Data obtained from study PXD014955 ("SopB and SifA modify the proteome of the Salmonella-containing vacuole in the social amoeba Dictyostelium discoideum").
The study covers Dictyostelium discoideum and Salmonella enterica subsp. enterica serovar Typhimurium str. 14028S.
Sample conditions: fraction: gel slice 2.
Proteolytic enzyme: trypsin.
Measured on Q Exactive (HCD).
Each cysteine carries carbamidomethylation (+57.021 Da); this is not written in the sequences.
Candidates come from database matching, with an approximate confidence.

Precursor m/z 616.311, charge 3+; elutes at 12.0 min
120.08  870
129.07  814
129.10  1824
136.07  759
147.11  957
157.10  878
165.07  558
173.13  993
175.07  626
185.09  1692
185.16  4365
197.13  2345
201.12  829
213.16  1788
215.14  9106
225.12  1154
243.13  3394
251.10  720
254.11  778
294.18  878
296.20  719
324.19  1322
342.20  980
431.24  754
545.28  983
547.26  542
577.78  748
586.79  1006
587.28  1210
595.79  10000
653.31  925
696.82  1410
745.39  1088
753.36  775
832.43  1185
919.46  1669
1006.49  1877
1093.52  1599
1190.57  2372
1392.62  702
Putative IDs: {"EIVISDPSSSSSINHFK": "confident"}
PTMs: none | Molecular formula: C80H127N21O29 | Monoisotopic mass: 1845.9109 Da | Source protein: Actin-binding protein F (abpF, Q54ET6) | Protein positions: 1171-1187 | Protein's organism: Dictyostelium discoideum | Neutral mass: 1845.911 Da | Order taken from the database: E1-I2, S12-I13
Peak assignments:
- 120.08: imm(F)
- 129.10: y1-H2O
- 147.11: y1
- 157.10: int PS-CO
- 173.13: int IS-CO
- 175.07: int SS
- 185.09: int PS
- 185.16: int IV-CO
- 201.12: int IS
- 213.16: int IV
- 215.14: a2
- 225.12: b2-H2O
- 243.13: b2
- 294.18: y2
- 324.19: b3-H2O
- 342.20: b3
- 431.24: y3
- 545.28: y4
- 547.26: y10++
- 586.79: y11-H2O++
- 587.28: y11-NH3++
- 595.79: y11++
- 653.31: y12++
- 696.82: y13++
- 745.39: y6
- 753.36: y14++
- 832.43: y7
- 919.46: y8
- 1006.49: y9
- 1093.52: y10
- 1190.57: y11
- 1392.62: y13